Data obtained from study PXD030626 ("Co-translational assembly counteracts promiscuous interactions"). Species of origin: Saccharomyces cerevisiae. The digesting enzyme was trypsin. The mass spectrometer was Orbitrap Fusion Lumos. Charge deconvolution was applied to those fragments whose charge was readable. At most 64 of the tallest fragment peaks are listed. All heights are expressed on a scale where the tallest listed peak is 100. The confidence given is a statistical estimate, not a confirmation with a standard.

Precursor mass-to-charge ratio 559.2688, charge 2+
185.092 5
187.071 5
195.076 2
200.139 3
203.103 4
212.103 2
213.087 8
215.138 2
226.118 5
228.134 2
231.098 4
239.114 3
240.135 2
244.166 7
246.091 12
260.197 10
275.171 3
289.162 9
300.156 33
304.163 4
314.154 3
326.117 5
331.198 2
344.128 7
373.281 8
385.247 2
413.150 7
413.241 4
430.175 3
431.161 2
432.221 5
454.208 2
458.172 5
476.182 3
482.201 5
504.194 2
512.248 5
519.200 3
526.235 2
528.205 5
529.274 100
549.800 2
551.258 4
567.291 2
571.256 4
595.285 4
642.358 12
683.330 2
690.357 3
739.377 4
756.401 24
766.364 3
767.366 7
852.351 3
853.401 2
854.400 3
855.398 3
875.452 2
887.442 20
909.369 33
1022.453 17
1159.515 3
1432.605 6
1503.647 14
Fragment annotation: 529.274 y4 | 756.401 y6 | 887.442 y7 | 642.358 y5 | 246.091 int. MN | 213.087 b2-H2O | 344.128 b3-H2O | 512.248 y4-NH3 | 226.118 int. PQ | 458.172 b4-H2O | 432.221 y3 | 739.377 y6-NH3 | 203.103 a2 | 571.256 b5-H2O | 231.098 b2 | 304.163 y2 | 200.139 int. NI-CO | 476.182 b4 | 228.134 int. NI
Putative IDs:
1. ETMNIPQER (confidence 99%)
PTMs: none
Molecular formula: C45H76N14O17S
Matched intensity: 48%
Cleavages seen: 6 of 8
Protein's organism: Saccharomyces cerevisiae
Precursor neutral mass: 1116.523 Da